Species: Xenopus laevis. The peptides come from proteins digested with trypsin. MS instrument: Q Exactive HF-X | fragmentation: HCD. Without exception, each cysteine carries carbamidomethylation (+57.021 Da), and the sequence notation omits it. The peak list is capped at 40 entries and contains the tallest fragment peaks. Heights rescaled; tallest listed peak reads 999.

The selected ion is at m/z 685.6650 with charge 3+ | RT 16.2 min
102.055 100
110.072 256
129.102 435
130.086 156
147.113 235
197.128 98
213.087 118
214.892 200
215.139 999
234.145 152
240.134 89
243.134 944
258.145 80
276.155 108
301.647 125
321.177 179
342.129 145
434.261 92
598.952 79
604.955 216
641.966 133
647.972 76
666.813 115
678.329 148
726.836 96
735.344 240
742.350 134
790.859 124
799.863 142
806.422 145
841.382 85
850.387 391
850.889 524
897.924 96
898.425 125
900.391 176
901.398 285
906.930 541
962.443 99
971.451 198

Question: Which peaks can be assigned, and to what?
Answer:
y1 +K 147.11
y2 +S 234.15
y3 +S 321.18
y4 +L 434.26
y6 +DE 678.33
y7 +K 806.42
y11^2 666.81
y12^2 +H 735.34
y13^2 +E 799.86
y14^2 +T 850.39
y15^2 +L 906.93
y15^3 604.96
y16^2 +E 971.45
y16^3 647.97
b2 +LE 243.13
y1-18 129.10
y1-17 130.09
y12-17^2 726.84
y13-18^2 790.86
y14-18^2 841.38
y15-18^2 897.92
y15-17^2 898.43
y16-18^2 962.44
a2 215.14
immonium E 102.06
immonium H 110.07
y14^2 iso1 850.89

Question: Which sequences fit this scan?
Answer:
#1 LELTEHTCQHKDELSSK [almost certain]